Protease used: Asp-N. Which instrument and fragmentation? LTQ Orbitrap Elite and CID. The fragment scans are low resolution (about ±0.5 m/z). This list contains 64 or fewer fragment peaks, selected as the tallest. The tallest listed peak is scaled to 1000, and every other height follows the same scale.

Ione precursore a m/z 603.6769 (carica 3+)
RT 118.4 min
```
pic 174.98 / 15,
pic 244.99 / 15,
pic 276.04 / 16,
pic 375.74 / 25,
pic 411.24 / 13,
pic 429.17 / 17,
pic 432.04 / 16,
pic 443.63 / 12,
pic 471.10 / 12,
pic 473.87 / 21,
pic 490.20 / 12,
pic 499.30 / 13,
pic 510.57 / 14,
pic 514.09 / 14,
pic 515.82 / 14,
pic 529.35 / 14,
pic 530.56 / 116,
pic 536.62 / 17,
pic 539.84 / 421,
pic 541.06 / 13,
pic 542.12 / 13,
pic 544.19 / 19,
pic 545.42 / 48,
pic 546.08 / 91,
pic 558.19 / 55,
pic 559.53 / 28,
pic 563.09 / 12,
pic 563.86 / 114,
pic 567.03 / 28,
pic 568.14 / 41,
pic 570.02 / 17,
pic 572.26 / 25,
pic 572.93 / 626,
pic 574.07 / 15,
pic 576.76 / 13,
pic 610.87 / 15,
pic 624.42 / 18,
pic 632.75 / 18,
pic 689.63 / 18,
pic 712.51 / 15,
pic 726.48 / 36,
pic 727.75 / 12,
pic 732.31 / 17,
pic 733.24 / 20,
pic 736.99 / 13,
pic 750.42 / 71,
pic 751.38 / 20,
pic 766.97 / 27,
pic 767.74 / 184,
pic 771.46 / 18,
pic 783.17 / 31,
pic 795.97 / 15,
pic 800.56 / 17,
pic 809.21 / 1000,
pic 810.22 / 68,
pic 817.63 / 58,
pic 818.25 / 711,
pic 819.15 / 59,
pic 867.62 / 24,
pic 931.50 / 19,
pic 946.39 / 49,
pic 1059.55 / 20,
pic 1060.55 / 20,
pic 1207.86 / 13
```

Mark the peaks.
y7 750.42
y7 2+ 375.74
y13 2+ 726.48
y14 2+ 783.17
b8 946.39
b8 2+ 473.87
b9 2+ 530.56
b13 2+ 767.74
b14 2+ 818.25
b14 3+ 546.08
b15 2+ 867.62
b14-H2O 2+ 809.21
b15-H2O 3+ 572.93
y7 isotope 751.38

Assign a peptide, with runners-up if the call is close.
DELLKLYALFKQATVG
Confidence in the match: confident, 99%